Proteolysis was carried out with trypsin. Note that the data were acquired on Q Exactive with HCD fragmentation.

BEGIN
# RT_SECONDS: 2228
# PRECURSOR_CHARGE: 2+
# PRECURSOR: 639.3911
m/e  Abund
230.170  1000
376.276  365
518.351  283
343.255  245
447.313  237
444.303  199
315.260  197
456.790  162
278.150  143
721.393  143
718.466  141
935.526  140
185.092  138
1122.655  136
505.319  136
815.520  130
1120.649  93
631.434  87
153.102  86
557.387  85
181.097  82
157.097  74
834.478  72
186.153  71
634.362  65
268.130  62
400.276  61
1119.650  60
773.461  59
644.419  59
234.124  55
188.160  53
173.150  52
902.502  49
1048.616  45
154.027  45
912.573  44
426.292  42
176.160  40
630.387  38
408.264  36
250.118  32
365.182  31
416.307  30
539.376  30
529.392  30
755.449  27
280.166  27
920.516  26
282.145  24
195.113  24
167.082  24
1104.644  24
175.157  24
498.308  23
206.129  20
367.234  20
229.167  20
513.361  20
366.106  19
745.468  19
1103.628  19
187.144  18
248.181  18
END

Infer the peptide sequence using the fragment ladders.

Given a precursor m/z of 639.3911 and a charge of 2+, the neutral mass equals 1276.768 Da.

Reading the y ions from the C-terminus, with water plus a proton (19.018) as the start:
y1 376.276: +357.258 = K(+229.16)
y2 505.319: +129.043 = E
y3 634.362: +129.043 = E
y4 721.393: +87.031 = S
y5 834.478: +113.085 = L/I
y6 935.526: +101.048 = T
Step from the last y ion to MH+: 342.25 = L/I with the terminal +229.16

b ladder, starting at 1.007 for a proton, read from the N-terminus:
b1 343.255: +342.248 = L/I with the terminal +229.16
b2 444.303: +101.048 = T
b3 557.387: +113.084 = L/I
b4 644.419: +87.032 = S
b5 773.461: +129.042 = E
b6 902.502: +129.041 = E
From the final b ion to the full peptide (MH+, water subtracted): 357.26 = K(+229.16)

The peptide that matches is (+229.16)-LTLSEEK(+229.16), with a calculated mass of 1276.764 Da. These steps cannot tell L from I.

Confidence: secure, 99%
Fragment ions: cleaved tag 230.170 | y1 376.276 | b1 343.255 | b2 444.303 | a1 315.260 | y4 721.393 | y6 935.526 | y2 505.319 | b3 557.387 | y5 834.478 | y3 634.362 | b5 773.461 | b4 644.419 | b6 902.502 | b2-H2O 426.292 | precursor-H2O(2+) 630.387 | a2 416.307 | b3-H2O 539.376 | a3 529.392 | b5-H2O 755.449 | a5 745.468